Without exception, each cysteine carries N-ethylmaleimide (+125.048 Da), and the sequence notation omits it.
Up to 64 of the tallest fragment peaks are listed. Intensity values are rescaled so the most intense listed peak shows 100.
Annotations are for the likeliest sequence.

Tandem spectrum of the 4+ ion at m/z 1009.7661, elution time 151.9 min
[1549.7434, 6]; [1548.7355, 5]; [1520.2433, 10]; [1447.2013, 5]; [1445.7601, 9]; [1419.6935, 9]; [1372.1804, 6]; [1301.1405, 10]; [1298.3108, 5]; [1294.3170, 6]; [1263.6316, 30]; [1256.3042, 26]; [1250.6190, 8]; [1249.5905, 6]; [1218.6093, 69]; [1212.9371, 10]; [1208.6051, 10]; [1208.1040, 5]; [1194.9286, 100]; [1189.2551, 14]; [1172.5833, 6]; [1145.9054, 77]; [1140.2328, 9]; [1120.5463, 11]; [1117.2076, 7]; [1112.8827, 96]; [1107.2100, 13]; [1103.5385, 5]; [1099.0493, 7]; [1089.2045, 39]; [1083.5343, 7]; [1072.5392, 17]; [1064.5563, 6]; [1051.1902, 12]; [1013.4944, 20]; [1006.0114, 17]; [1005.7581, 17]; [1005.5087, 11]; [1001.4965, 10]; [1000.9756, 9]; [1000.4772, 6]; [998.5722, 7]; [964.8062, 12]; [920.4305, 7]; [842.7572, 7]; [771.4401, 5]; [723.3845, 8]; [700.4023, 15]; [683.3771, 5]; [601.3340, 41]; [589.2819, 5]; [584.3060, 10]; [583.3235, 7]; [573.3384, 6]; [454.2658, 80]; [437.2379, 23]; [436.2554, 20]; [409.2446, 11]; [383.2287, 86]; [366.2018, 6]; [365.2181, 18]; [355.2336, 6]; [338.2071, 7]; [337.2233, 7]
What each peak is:
m/z 920.43: y7
m/z 1120.55: y9
m/z 1249.59: y10
m/z 1419.69: y12
m/z 1548.74: y13
m/z 1072.54: y18^2+
m/z 1263.63: y22^2+
m/z 842.76: y22^3+
m/z 1013.49: y26^3+
m/z 1051.19: y27^3+
m/z 1089.20: y28^3+
m/z 1112.88: y29^3+
m/z 1145.91: y30^3+
m/z 1194.93: y31^3+
m/z 1218.61: y32^3+
m/z 1256.30: y33^3+
m/z 1294.32: y34^3+
m/z 383.23: b3
m/z 454.27: b4
m/z 601.33: b5
m/z 700.40: b6
m/z 771.44: b7
m/z 998.57: b9
m/z 365.22: b3-H2O
m/z 366.20: b3-NH3
m/z 436.26: b4-H2O
m/z 437.24: b4-NH3
m/z 583.32: b5-H2O
m/z 584.31: b5-NH3
m/z 683.38: b6-NH3
m/z 355.23: a3
m/z 573.34: a5
m/z 1005.51: prec-NH3^4+
m/z 1005.76: prec-NH3^4+ isotope
m/z 1006.01: prec-NH3^4+ 2nd isotope
m/z 1549.74: y13 isotope
First choice: [Acetyl]-LNLAFVANLFNNHPGLDKPEQIEGLESIEETREEK (confidence 25%); something unlisted (confidence 75%)
Neutral mass: 4035.035 Da

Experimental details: The sample was taken from Drosophila melanogaster. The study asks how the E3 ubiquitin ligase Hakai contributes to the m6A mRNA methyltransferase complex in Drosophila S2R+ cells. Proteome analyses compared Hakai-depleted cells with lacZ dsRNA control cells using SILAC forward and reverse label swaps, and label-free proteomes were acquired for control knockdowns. Proteins were proteolysed with trypsin. Instrument: Q Exactive Plus; fragmentation: HCD.